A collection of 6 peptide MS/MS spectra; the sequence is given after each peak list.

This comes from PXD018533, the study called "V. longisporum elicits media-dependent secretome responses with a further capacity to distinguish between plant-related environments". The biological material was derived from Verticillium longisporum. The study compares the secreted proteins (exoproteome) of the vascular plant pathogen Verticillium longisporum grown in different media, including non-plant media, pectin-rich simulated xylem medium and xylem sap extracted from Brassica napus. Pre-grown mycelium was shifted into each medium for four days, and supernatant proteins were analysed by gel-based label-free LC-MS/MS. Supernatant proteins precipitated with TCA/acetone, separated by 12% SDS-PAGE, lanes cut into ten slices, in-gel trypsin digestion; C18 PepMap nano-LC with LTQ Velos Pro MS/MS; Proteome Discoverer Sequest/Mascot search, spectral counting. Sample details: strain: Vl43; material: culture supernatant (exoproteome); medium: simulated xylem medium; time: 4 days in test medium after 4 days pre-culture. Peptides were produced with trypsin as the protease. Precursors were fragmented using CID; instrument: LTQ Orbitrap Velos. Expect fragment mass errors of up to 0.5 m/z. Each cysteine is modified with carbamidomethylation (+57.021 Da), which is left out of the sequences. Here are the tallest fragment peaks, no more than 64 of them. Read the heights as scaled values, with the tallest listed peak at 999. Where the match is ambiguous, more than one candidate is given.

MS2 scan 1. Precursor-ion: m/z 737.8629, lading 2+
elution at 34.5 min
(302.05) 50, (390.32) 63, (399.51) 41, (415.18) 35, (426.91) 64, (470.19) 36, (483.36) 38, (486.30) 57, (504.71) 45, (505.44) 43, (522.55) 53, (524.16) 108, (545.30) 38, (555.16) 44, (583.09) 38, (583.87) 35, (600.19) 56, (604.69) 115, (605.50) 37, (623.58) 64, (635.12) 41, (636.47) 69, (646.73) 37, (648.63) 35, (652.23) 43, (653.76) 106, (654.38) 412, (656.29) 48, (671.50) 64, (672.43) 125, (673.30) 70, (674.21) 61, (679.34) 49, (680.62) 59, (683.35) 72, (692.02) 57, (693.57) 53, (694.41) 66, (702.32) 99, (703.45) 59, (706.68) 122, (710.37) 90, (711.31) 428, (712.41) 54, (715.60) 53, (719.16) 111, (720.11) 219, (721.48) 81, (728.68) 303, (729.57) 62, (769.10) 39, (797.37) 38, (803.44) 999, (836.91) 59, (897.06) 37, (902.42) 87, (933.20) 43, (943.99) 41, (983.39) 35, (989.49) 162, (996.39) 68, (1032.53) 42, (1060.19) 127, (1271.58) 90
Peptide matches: {"ATEIASVGPGSDWGK": "99%"}
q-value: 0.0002
Ions assigned:
(302.05) 50 b3, (390.32) 63 y3, (399.51) 41 unassigned, (415.18) 35 b4, (426.91) 64 unassigned, (470.19) 36 unassigned, (483.36) 38 unassigned, (486.30) 57 b5, (504.71) 45 unassigned, (505.44) 43 unassigned, (522.55) 53 unassigned, (524.16) 108 unassigned, (545.30) 38 a6, (555.16) 44 unassigned, (583.09) 38 unassigned, (583.87) 35 unassigned, (600.19) 56 unassigned, (604.69) 115 unassigned, (605.50) 37 unassigned, (623.58) 64 unassigned, (635.12) 41 unassigned, (636.47) 69 unassigned, (646.73) 37 unassigned, (648.63) 35 unassigned, (652.23) 43 unassigned, (653.76) 106 unassigned, (654.38) 412 b7-H2O, (656.29) 48 unassigned, (671.50) 64 unassigned, (672.43) 125 b7, (673.30) 70 b7 iso1, (674.21) 61 unassigned, (679.34) 49 unassigned, (680.62) 59 unassigned, (683.35) 72 unassigned, (692.02) 57 unassigned, (693.57) 53 unassigned, (694.41) 66 unassigned, (702.32) 99 y14 2+, (703.45) 59 unassigned, (706.68) 122 unassigned, (710.37) 90 unassigned, (711.31) 428 b8-H2O, (712.41) 54 b8-H2O iso1, (715.60) 53 unassigned, (719.16) 111 unassigned, (720.11) 219 unassigned, (721.48) 81 unassigned, (728.68) 303 precursor-H2O 2+, (729.57) 62 unassigned, (769.10) 39 unassigned, (797.37) 38 unassigned, (803.44) 999 y8, (836.91) 59 unassigned, (897.06) 37 unassigned, (902.42) 87 y9, (933.20) 43 unassigned, (943.99) 41 unassigned, (983.39) 35 unassigned, (989.49) 162 y10, (996.39) 68 unassigned, (1032.53) 42 unassigned, (1060.19) 127 unassigned, (1271.58) 90 b13

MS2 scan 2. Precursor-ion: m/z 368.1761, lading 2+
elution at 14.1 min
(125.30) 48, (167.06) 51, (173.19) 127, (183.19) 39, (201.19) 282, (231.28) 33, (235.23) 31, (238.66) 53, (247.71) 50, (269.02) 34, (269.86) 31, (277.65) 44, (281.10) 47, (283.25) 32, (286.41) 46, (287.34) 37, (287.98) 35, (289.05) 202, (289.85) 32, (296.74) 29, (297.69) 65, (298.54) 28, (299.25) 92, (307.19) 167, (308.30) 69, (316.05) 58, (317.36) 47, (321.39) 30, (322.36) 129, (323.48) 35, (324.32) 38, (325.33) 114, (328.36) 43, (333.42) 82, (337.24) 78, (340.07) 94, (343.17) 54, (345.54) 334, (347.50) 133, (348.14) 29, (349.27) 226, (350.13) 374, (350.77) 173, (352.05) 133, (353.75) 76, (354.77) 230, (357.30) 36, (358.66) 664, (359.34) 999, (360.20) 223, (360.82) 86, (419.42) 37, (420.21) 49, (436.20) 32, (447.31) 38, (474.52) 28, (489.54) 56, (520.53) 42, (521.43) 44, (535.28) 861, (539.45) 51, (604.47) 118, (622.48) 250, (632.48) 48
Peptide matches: {"LSDMGGR": "85%", "something else": "15%"}
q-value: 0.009
Ions assigned:
(125.30) 48 unassigned, (167.06) 51 unassigned, (173.19) 127 a2, (183.19) 39 b2-H2O, (201.19) 282 b2, (231.28) 33 unassigned, (235.23) 31 unassigned, (238.66) 53 unassigned, (247.71) 50 unassigned, (269.02) 34 unassigned, (269.86) 31 unassigned, (277.65) 44 unassigned, (281.10) 47 unassigned, (283.25) 32 unassigned, (286.41) 46 unassigned, (287.34) 37 unassigned, (287.98) 35 unassigned, (289.05) 202 y3, (289.85) 32 unassigned, (296.74) 29 unassigned, (297.69) 65 unassigned, (298.54) 28 unassigned, (299.25) 92 unassigned, (307.19) 167 unassigned, (308.30) 69 unassigned, (316.05) 58 b3, (317.36) 47 unassigned, (321.39) 30 unassigned, (322.36) 129 unassigned, (323.48) 35 unassigned, (324.32) 38 unassigned, (325.33) 114 unassigned, (328.36) 43 unassigned, (333.42) 82 unassigned, (337.24) 78 unassigned, (340.07) 94 unassigned, (343.17) 54 unassigned, (345.54) 334 unassigned, (347.50) 133 unassigned, (348.14) 29 unassigned, (349.27) 226 unassigned, (350.13) 374 unassigned, (350.77) 173 unassigned, (352.05) 133 unassigned, (353.75) 76 unassigned, (354.77) 230 unassigned, (357.30) 36 unassigned, (358.66) 664 unassigned, (359.34) 999 precursor-H2O 2+, (360.20) 223 unassigned, (360.82) 86 unassigned, (419.42) 37 unassigned, (420.21) 49 y4, (436.20) 32 unassigned, (447.31) 38 b4, (474.52) 28 unassigned, (489.54) 56 unassigned, (520.53) 42 unassigned, (521.43) 44 unassigned, (535.28) 861 y5, (539.45) 51 unassigned, (604.47) 118 unassigned, (622.48) 250 y6, (632.48) 48 unassigned

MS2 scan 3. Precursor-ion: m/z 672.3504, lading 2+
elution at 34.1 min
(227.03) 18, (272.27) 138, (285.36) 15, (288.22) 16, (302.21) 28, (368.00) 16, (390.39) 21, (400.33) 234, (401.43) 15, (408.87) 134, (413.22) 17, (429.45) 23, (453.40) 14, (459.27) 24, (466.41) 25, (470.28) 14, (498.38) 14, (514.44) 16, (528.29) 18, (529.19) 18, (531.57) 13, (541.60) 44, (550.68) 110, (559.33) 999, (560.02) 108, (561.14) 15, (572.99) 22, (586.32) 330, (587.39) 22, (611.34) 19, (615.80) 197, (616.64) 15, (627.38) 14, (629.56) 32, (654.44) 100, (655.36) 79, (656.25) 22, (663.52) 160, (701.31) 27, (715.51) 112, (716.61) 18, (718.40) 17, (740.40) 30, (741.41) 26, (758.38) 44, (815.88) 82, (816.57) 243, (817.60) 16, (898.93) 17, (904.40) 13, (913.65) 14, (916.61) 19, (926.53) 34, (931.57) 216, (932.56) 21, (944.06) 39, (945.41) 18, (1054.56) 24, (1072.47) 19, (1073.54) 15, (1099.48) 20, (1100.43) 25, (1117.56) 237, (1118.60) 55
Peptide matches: {"LLWDTEGEKPR": "99%"}
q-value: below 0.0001
Ions assigned:
(227.03) 18 unassigned, (272.27) 138 y2, (285.36) 15 unassigned, (288.22) 16 unassigned, (302.21) 28 unassigned, (368.00) 16 unassigned, (390.39) 21 unassigned, (400.33) 234 y3, (401.43) 15 y3 iso1, (408.87) 134 y7 2+, (413.22) 17 unassigned, (429.45) 23 unassigned, (453.40) 14 unassigned, (459.27) 24 unassigned, (466.41) 25 y8 2+, (470.28) 14 unassigned, (498.38) 14 unassigned, (514.44) 16 unassigned, (528.29) 18 unassigned, (529.19) 18 unassigned, (531.57) 13 unassigned, (541.60) 44 unassigned, (550.68) 110 unassigned, (559.33) 999 y9 2+, (560.02) 108 unassigned, (561.14) 15 unassigned, (572.99) 22 unassigned, (586.32) 330 y5, (587.39) 22 y5 iso1, (611.34) 19 unassigned, (615.80) 197 y10 2+, (616.64) 15 unassigned, (627.38) 14 unassigned, (629.56) 32 b5, (654.44) 100 unassigned, (655.36) 79 unassigned, (656.25) 22 unassigned, (663.52) 160 precursor-H2O 2+, (701.31) 27 unassigned, (715.51) 112 y6, (716.61) 18 y6 iso1, (718.40) 17 unassigned, (740.40) 30 b6-H2O, (741.41) 26 unassigned, (758.38) 44 b6, (815.88) 82 unassigned, (816.57) 243 y7, (817.60) 16 y7 iso1, (898.93) 17 unassigned, (904.40) 13 unassigned, (913.65) 14 unassigned, (916.61) 19 unassigned, (926.53) 34 b8-H2O, (931.57) 216 y8, (932.56) 21 y8 iso1, (944.06) 39 unassigned, (945.41) 18 unassigned, (1054.56) 24 b9-H2O, (1072.47) 19 unassigned, (1073.54) 15 unassigned, (1099.48) 20 y9-H2O, (1100.43) 25 unassigned, (1117.56) 237 y9, (1118.60) 55 y9 iso1

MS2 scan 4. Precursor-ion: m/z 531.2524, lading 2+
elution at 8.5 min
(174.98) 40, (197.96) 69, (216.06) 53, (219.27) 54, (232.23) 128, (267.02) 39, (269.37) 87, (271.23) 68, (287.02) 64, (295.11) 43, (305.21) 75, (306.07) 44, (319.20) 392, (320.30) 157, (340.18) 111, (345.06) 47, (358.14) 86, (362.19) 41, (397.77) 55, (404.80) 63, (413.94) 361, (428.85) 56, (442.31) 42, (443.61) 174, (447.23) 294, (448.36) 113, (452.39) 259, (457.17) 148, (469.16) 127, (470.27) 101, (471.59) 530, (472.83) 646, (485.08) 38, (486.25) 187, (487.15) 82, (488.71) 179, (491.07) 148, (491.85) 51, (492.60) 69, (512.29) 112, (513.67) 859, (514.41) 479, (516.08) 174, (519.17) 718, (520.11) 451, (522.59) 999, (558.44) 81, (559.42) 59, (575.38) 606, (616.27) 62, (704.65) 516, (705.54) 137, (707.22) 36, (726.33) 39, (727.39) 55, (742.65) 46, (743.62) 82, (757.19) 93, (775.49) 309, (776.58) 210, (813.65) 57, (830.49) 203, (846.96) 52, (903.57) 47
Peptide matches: {"ASGAAEQQSGR": "99%"}
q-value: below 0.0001
Ions assigned:
(174.98) 40 unassigned, (197.96) 69 unassigned, (216.06) 53 b3, (219.27) 54 unassigned, (232.23) 128 y2, (267.02) 39 unassigned, (269.37) 87 unassigned, (271.23) 68 unassigned, (287.02) 64 unassigned, (295.11) 43 unassigned, (305.21) 75 unassigned, (306.07) 44 unassigned, (319.20) 392 y3, (320.30) 157 unassigned, (340.18) 111 b5-H2O, (345.06) 47 unassigned, (358.14) 86 b5, (362.19) 41 unassigned, (397.77) 55 unassigned, (404.80) 63 unassigned, (413.94) 361 unassigned, (428.85) 56 unassigned, (442.31) 42 unassigned, (443.61) 174 unassigned, (447.23) 294 y4, (448.36) 113 y4 iso1, (452.39) 259 y9 2+, (457.17) 148 unassigned, (469.16) 127 unassigned, (470.27) 101 unassigned, (471.59) 530 unassigned, (472.83) 646 unassigned, (485.08) 38 unassigned, (486.25) 187 unassigned, (487.15) 82 unassigned, (488.71) 179 unassigned, (491.07) 148 unassigned, (491.85) 51 unassigned, (492.60) 69 unassigned, (512.29) 112 unassigned, (513.67) 859 unassigned, (514.41) 479 unassigned, (516.08) 174 unassigned, (519.17) 718 unassigned, (520.11) 451 unassigned, (522.59) 999 precursor-H2O 2+, (558.44) 81 y5-NH3, (559.42) 59 unassigned, (575.38) 606 y5, (616.27) 62 unassigned, (704.65) 516 unassigned, (705.54) 137 unassigned, (707.22) 36 unassigned, (726.33) 39 b8-NH3, (727.39) 55 unassigned, (742.65) 46 unassigned, (743.62) 82 unassigned, (757.19) 93 unassigned, (775.49) 309 y7, (776.58) 210 unassigned, (813.65) 57 unassigned, (830.49) 203 b9, (846.96) 52 unassigned, (903.57) 47 y9

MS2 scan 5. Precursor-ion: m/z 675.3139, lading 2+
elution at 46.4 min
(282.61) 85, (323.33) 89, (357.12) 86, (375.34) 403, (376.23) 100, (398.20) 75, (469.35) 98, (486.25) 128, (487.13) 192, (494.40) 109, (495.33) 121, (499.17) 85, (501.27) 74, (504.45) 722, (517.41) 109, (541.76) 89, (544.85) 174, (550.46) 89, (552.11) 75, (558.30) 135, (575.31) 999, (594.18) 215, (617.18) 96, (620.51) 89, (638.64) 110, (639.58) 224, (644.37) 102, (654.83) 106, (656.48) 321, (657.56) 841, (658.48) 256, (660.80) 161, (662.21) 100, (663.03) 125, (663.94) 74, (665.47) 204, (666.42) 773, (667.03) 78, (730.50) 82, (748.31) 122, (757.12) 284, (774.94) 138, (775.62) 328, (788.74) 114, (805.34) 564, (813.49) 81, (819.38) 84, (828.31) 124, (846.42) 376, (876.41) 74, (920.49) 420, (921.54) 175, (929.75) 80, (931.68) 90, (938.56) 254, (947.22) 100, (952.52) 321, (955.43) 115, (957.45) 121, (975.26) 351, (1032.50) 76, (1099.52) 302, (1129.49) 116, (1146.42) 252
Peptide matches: {"YSFFMVAEGNGK": "99%"}
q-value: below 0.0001
Ions assigned:
(282.61) 85 unassigned, (323.33) 89 unassigned, (357.12) 86 y4-H2O, (375.34) 403 y4, (376.23) 100 y4 iso1, (398.20) 75 b3, (469.35) 98 unassigned, (486.25) 128 y5-H2O, (487.13) 192 y5-NH3, (494.40) 109 unassigned, (495.33) 121 unassigned, (499.17) 85 unassigned, (501.27) 74 unassigned, (504.45) 722 y5, (517.41) 109 unassigned, (541.76) 89 unassigned, (544.85) 174 unassigned, (550.46) 89 y10 2+, (552.11) 75 unassigned, (558.30) 135 y6-NH3, (575.31) 999 y6, (594.18) 215 unassigned, (617.18) 96 unassigned, (620.51) 89 unassigned, (638.64) 110 unassigned, (639.58) 224 unassigned, (644.37) 102 unassigned, (654.83) 106 unassigned, (656.48) 321 unassigned, (657.56) 841 unassigned, (658.48) 256 unassigned, (660.80) 161 unassigned, (662.21) 100 unassigned, (663.03) 125 unassigned, (663.94) 74 unassigned, (665.47) 204 unassigned, (666.42) 773 precursor-H2O 2+, (667.03) 78 unassigned, (730.50) 82 unassigned, (748.31) 122 unassigned, (757.12) 284 unassigned, (774.94) 138 unassigned, (775.62) 328 unassigned, (788.74) 114 unassigned, (805.34) 564 y8, (813.49) 81 unassigned, (819.38) 84 unassigned, (828.31) 124 b7-H2O, (846.42) 376 b7, (876.41) 74 unassigned, (920.49) 420 unassigned, (921.54) 175 unassigned, (929.75) 80 unassigned, (931.68) 90 unassigned, (938.56) 254 unassigned, (947.22) 100 unassigned, (952.52) 321 y9, (955.43) 115 unassigned, (957.45) 121 b8-H2O, (975.26) 351 b8, (1032.50) 76 b9, (1099.52) 302 y10, (1129.49) 116 b10-NH3, (1146.42) 252 b10

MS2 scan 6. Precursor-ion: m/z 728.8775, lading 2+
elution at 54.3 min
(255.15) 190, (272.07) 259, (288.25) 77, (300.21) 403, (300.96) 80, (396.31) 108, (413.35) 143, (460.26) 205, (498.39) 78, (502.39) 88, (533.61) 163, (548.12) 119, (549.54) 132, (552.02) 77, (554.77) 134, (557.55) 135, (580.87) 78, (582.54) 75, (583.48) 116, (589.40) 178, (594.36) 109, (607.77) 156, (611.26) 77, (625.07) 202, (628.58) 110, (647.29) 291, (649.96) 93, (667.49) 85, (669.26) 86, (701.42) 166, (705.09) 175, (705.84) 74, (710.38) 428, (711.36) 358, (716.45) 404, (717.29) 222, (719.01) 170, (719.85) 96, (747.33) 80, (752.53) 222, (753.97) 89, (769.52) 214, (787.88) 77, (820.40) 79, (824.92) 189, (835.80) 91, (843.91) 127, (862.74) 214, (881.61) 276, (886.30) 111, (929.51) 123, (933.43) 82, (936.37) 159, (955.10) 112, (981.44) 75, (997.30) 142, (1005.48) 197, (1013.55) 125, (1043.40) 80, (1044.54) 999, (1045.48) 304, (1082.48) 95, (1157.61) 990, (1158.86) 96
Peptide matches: {"WLLYEYETALR": "99%"}
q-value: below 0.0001
Protein: Tyrosinase copper-binding domain-containing protein (BN1708_003628, A0A0G4LN34)
Taxon: Verticillium longisporum
Ions assigned:
(255.15) 190 unassigned, (272.07) 259 a2, (288.25) 77 y2, (300.21) 403 b2, (300.96) 80 unassigned, (396.31) 108 unassigned, (413.35) 143 b3, (460.26) 205 y4, (498.39) 78 unassigned, (502.39) 88 unassigned, (533.61) 163 unassigned, (548.12) 119 unassigned, (549.54) 132 unassigned, (552.02) 77 unassigned, (554.77) 134 unassigned, (557.55) 135 unassigned, (580.87) 78 unassigned, (582.54) 75 unassigned, (583.48) 116 unassigned, (589.40) 178 y5, (594.36) 109 unassigned, (607.77) 156 unassigned, (611.26) 77 unassigned, (625.07) 202 unassigned, (628.58) 110 unassigned, (647.29) 291 unassigned, (649.96) 93 unassigned, (667.49) 85 unassigned, (669.26) 86 unassigned, (701.42) 166 unassigned, (705.09) 175 unassigned, (705.84) 74 unassigned, (710.38) 428 unassigned, (711.36) 358 unassigned, (716.45) 404 unassigned, (717.29) 222 unassigned, (719.01) 170 unassigned, (719.85) 96 unassigned, (747.33) 80 unassigned, (752.53) 222 y6, (753.97) 89 unassigned, (769.52) 214 unassigned, (787.88) 77 unassigned, (820.40) 79 unassigned, (824.92) 189 unassigned, (835.80) 91 unassigned, (843.91) 127 unassigned, (862.74) 214 unassigned, (881.61) 276 y7, (886.30) 111 unassigned, (929.51) 123 unassigned, (933.43) 82 unassigned, (936.37) 159 unassigned, (955.10) 112 unassigned, (981.44) 75 unassigned, (997.30) 142 unassigned, (1005.48) 197 unassigned, (1013.55) 125 unassigned, (1043.40) 80 unassigned, (1044.54) 999 y8, (1045.48) 304 y8 iso1, (1082.48) 95 unassigned, (1157.61) 990 y9, (1158.86) 96 unassigned